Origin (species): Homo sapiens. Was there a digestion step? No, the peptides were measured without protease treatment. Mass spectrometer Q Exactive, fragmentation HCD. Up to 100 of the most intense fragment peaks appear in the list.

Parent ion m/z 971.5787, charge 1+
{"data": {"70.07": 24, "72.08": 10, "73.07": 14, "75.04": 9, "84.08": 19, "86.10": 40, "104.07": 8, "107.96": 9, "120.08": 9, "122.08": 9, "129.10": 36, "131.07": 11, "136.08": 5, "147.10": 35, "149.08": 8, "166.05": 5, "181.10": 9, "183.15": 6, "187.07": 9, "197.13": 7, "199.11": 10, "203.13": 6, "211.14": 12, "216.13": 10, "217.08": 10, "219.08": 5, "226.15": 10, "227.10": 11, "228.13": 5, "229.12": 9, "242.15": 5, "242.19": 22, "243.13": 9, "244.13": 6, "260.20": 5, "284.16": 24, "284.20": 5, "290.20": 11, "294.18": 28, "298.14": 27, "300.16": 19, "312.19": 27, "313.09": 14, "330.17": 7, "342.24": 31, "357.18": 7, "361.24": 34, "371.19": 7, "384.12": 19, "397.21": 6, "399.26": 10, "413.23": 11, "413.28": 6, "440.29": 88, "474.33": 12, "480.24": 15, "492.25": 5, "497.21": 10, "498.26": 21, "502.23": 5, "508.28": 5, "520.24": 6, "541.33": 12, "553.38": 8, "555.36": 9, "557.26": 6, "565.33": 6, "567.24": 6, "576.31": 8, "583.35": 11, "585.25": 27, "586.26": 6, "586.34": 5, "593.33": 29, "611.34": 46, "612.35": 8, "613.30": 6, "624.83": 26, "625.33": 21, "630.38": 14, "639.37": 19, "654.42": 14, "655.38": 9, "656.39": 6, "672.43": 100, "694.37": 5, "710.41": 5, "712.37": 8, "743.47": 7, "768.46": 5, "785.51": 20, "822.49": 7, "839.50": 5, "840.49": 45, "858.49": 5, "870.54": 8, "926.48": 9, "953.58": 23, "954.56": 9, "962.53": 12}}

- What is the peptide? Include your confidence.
  * GEIPTLKTL | high

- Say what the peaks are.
  361.24 y3, 474.33 y4, 672.43 y6, 785.51 y7, 187.07 b2, 300.16 b3, 397.21 b4, 498.26 b5, 611.34 b6, 840.49 b8, 654.42 y6-H2O, 480.24 b5-H2O, 593.33 b6-H2O, 294.18 internal IPT-H2O, 312.19 internal IPT, 440.29 internal PTLK, 541.33 internal PTLKT, 70.07 immonium P, 84.08 immonium K-NH3, 86.10 immonium L/I

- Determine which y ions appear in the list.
  y3, y4, y6 and y7.

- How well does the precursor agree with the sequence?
  Theoretical m/z = 971.5772, thus error = +1.6 ppm.

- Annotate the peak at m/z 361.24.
  m/z 361.24 is due to y3, that is, the last 3 residues (KTL), charge 1+.

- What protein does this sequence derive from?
  S-phase kinase-associated protein 2 (SKP2, Q13309), residues 357 to 365.